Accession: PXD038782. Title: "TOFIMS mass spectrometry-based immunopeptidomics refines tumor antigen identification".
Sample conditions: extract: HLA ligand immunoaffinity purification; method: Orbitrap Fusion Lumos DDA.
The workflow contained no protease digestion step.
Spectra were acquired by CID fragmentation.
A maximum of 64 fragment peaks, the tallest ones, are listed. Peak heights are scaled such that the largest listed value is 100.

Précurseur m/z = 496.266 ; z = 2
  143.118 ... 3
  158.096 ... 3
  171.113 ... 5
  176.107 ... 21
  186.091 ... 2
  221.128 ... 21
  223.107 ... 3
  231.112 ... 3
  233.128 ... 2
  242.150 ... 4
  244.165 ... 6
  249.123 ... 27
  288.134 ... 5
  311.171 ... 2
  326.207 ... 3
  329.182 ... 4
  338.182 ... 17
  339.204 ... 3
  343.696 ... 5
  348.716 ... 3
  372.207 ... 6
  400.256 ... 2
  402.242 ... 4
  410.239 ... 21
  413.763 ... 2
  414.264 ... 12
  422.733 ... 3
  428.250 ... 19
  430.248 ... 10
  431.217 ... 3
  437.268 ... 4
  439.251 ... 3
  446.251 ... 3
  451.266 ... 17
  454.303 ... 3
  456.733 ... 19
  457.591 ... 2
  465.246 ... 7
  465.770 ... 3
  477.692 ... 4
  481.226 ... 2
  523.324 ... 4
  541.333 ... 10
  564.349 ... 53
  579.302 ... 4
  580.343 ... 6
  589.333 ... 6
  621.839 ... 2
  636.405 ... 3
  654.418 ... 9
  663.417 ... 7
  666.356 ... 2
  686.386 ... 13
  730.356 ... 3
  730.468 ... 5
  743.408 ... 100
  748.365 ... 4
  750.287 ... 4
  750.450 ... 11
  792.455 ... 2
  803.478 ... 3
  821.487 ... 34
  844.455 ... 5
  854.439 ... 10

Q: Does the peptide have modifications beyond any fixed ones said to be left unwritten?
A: None.

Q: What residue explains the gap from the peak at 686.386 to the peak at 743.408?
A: Spacing 57.022 -> glycine (G), residue mass 57.021.

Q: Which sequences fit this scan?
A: FTGPPTFPK (secure, 99%)

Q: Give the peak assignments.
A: {"221.128": "a2", "231.112": "b2-H2O", "244.165": "y2", "249.123": "b2", "288.134": "b3-H2O", "343.696": "y6++", "372.207": "y7++", "422.733": "y8++", "589.333": "y5", "686.386": "y6", "730.356": "b7-H2O", "743.408": "y7", "748.365": "b7", "844.455": "y8"}

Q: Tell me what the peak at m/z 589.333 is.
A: What appears at m/z 589.333 is y5, namely the last 5 residues (PTFPK), charge 1+.

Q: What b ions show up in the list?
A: b2 and b7.

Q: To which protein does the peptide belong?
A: MAP7 domain-containing protein 2 (MAP7D2, Q96T17), residues 692 to 700.

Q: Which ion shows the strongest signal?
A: The signal at m/z 743.408 is annotated y7: the last 7 residues (GPPTFPK), charge 1+.